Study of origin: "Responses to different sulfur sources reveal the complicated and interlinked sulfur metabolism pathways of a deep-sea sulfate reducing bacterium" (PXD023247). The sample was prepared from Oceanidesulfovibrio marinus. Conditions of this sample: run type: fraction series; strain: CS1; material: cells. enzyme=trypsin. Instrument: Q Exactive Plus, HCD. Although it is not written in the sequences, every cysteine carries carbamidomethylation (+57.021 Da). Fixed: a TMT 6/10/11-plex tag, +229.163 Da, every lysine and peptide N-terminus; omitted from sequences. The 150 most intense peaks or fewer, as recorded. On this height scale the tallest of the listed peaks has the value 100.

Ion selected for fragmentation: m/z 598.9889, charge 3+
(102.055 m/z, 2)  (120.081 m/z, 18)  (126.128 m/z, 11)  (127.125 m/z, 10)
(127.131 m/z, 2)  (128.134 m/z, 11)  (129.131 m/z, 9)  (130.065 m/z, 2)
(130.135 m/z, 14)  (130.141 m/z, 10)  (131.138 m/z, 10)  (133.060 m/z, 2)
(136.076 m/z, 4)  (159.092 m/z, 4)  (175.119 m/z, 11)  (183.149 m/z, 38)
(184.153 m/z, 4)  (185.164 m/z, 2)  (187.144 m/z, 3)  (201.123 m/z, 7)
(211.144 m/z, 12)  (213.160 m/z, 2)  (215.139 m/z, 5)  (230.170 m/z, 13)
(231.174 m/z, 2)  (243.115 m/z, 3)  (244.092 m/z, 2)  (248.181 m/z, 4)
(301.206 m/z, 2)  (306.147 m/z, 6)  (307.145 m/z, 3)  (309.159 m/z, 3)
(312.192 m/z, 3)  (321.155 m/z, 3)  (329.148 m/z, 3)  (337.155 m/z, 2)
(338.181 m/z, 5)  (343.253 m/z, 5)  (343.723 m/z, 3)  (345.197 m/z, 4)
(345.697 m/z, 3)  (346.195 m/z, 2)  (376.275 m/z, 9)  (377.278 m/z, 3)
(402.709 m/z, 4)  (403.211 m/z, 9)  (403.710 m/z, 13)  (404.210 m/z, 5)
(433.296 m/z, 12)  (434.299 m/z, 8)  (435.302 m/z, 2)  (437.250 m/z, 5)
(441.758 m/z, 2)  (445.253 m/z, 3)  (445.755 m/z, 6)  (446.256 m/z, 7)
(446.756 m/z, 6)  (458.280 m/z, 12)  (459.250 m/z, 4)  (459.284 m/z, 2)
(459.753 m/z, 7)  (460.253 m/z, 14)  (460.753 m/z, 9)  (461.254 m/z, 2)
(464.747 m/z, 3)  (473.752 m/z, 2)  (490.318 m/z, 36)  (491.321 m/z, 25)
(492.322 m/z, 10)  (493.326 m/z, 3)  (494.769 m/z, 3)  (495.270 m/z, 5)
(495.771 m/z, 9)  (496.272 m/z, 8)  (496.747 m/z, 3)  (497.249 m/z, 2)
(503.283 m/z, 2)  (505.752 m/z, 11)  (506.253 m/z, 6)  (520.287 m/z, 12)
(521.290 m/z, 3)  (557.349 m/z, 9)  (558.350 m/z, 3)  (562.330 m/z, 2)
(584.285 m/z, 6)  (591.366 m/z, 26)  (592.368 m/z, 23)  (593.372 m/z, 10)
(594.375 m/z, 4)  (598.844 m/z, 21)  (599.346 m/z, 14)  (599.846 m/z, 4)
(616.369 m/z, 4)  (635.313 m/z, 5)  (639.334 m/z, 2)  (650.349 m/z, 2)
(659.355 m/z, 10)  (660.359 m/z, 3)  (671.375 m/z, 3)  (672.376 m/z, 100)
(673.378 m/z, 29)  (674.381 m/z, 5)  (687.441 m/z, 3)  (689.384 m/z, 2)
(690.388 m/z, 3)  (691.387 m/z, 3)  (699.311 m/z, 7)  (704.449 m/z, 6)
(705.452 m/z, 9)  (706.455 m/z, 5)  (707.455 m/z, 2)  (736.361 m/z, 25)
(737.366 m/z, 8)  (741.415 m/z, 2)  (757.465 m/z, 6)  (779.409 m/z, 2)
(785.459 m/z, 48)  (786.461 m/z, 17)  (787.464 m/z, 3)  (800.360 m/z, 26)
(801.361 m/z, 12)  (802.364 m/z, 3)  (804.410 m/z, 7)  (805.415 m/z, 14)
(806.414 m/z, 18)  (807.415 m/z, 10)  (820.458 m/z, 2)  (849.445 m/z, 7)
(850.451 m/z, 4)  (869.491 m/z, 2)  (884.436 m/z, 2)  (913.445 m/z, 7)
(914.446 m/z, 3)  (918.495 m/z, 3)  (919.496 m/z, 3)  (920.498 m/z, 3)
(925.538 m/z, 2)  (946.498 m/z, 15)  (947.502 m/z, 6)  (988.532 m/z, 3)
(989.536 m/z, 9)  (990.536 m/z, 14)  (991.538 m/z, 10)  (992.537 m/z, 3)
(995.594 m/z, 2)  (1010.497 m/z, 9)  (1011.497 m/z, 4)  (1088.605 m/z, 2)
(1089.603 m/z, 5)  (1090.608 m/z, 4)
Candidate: LDVDLPITDM(ox)VYR - 0.99
Molecular formula: C77[13C]4H132N17[15N]O25S
Calculated mass: 1793.9436 Da
Error: +0.7 ppm
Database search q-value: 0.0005
Protein match: Glycerol-3-phosphate dehydrogenase [NAD(P)+] (gpsA, A0ABX6NHU0)
Precursor neutral mass: 1793.945 Da
Order not shown by the fragments: none
Identified fragments: reporter ion (126.128); reporter ion (127.125); reporter ion (127.131); reporter ion (128.134); reporter ion (129.131); reporter ion (130.135); reporter ion (130.141); reporter ion (131.138); immonium Y (136.076); y1 (175.119); whole tag (230.170); whole tag isotope (231.174); internal-PIT (312.192); y2-NH3 (321.155); y2 (338.181); b1 (343.253); y3 (437.250); b2 (458.280); b2 isotope (459.284); y8-CH4SO^2+ (473.752); y8-H2O^2+ (496.747); y8-H2O^2+ isotope (497.249); y8^2+ (505.752); y8^2+ isotope (506.253); y4-CH4SO (520.287); y4-CH4SO isotope (521.290); b3 (557.349); b3 isotope (558.350); y4 (584.285); y5-CH4SO (635.313); b4 (672.376); b4 isotope (673.378); b4 2nd isotope (674.381); y5 (699.311); y6-CH4SO (736.361); y6-CH4SO isotope (737.366); a5 (757.465); b5 (785.459); b5 isotope (786.461); b5 2nd isotope (787.464); y6 (800.360); y6 isotope (801.361); y6 2nd isotope (802.364); y7-CH4SO (849.445); y7-CH4SO isotope (850.451); y7 (913.445); y7 isotope (914.446); y8-CH4SO (946.498); y8-CH4SO isotope (947.502); b7 (995.594); y8 (1010.497); y8 isotope (1011.497)
Looks chimeric with: AM(ox)LQDIAVLTGGK [z=3] - y1 (376.275); y2 (433.296); y3 (490.318); y4 (591.366); b4 (689.384); y5 (704.449); b5 (804.410); b7 (988.532)